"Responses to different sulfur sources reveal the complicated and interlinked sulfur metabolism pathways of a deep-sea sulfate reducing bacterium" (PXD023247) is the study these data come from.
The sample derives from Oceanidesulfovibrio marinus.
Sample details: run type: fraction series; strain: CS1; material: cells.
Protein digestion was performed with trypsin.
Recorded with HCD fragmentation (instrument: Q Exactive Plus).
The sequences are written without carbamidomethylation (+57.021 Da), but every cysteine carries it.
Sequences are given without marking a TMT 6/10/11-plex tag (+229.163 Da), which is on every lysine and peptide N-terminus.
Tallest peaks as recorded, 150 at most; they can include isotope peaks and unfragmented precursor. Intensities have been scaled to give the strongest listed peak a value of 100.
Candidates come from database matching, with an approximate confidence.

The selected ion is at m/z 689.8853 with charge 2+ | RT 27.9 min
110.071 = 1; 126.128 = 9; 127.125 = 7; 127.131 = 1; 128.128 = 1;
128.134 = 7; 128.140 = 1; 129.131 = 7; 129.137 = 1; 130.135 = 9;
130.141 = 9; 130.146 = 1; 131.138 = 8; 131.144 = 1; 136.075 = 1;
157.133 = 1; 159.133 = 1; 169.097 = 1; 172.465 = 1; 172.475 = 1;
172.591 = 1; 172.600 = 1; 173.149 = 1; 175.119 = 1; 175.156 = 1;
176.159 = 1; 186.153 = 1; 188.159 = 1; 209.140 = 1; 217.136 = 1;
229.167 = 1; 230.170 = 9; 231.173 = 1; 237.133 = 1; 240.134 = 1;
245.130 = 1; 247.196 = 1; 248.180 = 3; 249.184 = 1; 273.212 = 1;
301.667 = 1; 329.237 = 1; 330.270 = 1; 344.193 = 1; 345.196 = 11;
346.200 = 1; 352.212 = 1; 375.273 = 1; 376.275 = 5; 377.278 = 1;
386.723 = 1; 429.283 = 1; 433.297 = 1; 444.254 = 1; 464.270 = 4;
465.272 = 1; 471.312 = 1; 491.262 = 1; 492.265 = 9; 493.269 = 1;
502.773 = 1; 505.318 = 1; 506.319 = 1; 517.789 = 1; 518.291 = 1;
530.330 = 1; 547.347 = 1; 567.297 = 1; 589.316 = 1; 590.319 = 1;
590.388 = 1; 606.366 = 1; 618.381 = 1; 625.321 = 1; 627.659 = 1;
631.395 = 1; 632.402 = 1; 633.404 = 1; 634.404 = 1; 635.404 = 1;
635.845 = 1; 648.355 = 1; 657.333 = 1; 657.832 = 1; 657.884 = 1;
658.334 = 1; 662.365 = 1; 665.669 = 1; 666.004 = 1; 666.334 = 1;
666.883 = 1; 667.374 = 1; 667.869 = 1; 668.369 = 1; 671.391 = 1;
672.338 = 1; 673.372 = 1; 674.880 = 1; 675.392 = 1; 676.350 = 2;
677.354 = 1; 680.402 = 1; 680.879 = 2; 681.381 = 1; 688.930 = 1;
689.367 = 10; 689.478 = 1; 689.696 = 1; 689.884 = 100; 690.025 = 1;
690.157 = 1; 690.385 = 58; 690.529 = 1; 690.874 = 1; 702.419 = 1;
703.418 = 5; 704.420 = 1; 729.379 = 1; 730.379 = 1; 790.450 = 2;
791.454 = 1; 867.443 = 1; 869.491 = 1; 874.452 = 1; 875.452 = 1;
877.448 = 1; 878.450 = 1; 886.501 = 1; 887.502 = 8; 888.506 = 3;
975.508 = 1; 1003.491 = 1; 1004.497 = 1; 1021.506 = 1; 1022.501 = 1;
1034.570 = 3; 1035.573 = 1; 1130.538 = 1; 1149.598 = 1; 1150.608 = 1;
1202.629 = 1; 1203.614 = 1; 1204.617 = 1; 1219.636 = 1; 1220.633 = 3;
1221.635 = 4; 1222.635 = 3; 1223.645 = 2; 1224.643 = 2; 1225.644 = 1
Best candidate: DFPSPTEK
Conf.: 0.99
Chemical formula: C57[13C]8H101N11[15N]2O19 | Calculated monoisotopic mass: 1377.7546 Da | Mass error: +1.1 ppm | Share of listed intensity explained: 83% | Cleavages seen: 7 of 7 | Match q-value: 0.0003 | Taxon: Oceanidesulfovibrio marinus | Precursor neutral mass: 1377.756 Da | Order taken from the database: none
Annotated peaks:
| m/z | ion |
|---|---|
| 376.28 | y1 |
| 505.32 | y2 |
| 606.37 | y3 |
| 703.42 | y4 |
| 352.21 | y4 2+ |
| 790.45 | y5 |
| 887.50 | y6 |
| 444.25 | y6 2+ |
| 1034.57 | y7 |
| 517.79 | y7 2+ |
| 345.20 | b1 |
| 492.27 | b2 |
| 589.32 | b3 |
| 676.35 | b4 |
| 874.45 | b6 |
| 1003.49 | b7 |
| 386.72 | y5-H2O 2+ |
| 869.49 | y6-H2O |
| 658.33 | b4-H2O |
| 464.27 | a2 |
| 648.36 | a4 |
| 680.88 | prec-H2O 2+ |
| 689.88 | prec 2+ |
| 245.13 | internal FP |
| 230.17 | cleaved tag |
| 126.13 | reporter |
| 127.13 | reporter |
| 127.13 | reporter |
| 128.13 | reporter |
| 128.13 | reporter |
| 128.14 | reporter |
| 129.13 | reporter |
| 129.14 | reporter |
| 130.14 | reporter |
| 130.14 | reporter |
| 130.15 | reporter |
| 131.14 | reporter |
| 131.14 | reporter |
| 231.17 | cleaved tag isotope |
| 346.20 | b1 isotope |
| 377.28 | y1 isotope |
| 465.27 | a2 isotope |
| 493.27 | b2 isotope |
| 506.32 | y2 isotope |
| 518.29 | y7 2+ isotope |
| 590.32 | b3 isotope |
| 677.35 | b4 isotope |
| 681.38 | prec-H2O 2+ isotope |
| 690.39 | prec 2+ isotope |
| 704.42 | y4 isotope |
| 791.45 | y5 isotope |
| 875.45 | b6 isotope |
| 888.51 | y6 isotope |
| 1004.50 | b7 isotope |
| 1035.57 | y7 isotope |